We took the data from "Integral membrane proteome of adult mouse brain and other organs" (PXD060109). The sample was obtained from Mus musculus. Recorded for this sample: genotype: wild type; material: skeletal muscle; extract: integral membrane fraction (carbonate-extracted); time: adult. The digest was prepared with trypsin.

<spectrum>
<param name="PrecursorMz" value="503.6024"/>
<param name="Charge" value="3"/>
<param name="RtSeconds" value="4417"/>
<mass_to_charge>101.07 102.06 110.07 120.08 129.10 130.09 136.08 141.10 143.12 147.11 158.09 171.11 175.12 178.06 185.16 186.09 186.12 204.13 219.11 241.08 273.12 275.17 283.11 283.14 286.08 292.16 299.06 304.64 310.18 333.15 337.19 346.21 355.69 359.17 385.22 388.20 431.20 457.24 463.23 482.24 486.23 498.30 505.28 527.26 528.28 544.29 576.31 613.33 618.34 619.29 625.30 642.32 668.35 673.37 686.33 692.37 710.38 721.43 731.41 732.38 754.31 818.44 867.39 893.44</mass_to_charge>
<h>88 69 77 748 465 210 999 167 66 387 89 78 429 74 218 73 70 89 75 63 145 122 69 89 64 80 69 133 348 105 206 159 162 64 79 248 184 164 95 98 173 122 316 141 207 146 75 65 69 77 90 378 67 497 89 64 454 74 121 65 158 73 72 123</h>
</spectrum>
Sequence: K[+57.0215]NMLFSGTNIAAGK (about even); or [+57.0215]-KNMLFSGTNIAAGK (less likely)
Measured neutral mass: 1507.785 Da
Interpreted peaks for the first candidate: 120.08 immonium F, 129.10 y1-H2O, 147.11 y1, 130.09 y1-NH3, 431.20 b3, 346.21 y4, 544.29 b4, 273.12 internal GTN, 527.26 b4-NH3, 275.17 y3, 731.41 y8, 204.13 y2, 283.14 b2-NH3, 818.44 y9, 186.12 y2-H2O